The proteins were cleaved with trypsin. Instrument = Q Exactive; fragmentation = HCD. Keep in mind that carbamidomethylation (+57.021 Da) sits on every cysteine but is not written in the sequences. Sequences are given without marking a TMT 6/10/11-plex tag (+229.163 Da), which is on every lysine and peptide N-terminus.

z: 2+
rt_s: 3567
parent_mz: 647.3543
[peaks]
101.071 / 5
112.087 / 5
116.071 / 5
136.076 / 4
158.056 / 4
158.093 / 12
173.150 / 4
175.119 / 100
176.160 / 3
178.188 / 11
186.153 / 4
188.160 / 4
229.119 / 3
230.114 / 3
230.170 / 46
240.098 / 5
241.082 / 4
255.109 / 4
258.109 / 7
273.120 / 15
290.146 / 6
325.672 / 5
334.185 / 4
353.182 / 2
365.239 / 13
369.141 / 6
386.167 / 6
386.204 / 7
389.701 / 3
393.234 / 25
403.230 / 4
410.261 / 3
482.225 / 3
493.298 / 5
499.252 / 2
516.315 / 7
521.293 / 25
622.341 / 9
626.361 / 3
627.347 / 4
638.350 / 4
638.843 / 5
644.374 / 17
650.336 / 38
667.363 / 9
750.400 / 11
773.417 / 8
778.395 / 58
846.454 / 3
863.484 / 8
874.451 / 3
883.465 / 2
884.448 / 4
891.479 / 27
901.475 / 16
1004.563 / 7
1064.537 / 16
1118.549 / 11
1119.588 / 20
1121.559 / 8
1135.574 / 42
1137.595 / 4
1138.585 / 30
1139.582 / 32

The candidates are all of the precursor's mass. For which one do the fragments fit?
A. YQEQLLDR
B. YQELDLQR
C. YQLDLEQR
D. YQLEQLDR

Final answer: A, YQEQLLDR. Ion types: b and y; matched: 14 for A, 8 for B, 6 for C and 10 for D.

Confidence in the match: 99%
Matched peaks:
mz,ion
175.119,y1
290.146,y2
403.230,y3
516.315,y4
644.374,y5
773.417,y6
901.475,y7
393.234,b1
521.293,b2
650.336,b3
778.395,b4
891.479,b5
1004.563,b6
1119.588,b7
158.093,y1-NH3
273.120,y2-NH3
386.204,y3-NH3
626.361,y5-H2O
627.347,y5-NH3
883.465,y7-H2O
884.448,y7-NH3
874.451,b5-NH3
365.239,a1
493.298,a2
622.341,a3
750.400,a4
863.484,a5
638.350,parent-H2O²⁺
638.843,parent-NH3²⁺
229.119,internal LD
230.114,internal QE-CO
240.098,internal QE-H2O
258.109,internal QE
386.167,internal QEQ
499.252,internal QEQL
101.071,Q immonium
112.087,R-NH3 immonium
136.076,Y immonium
230.170,whole tag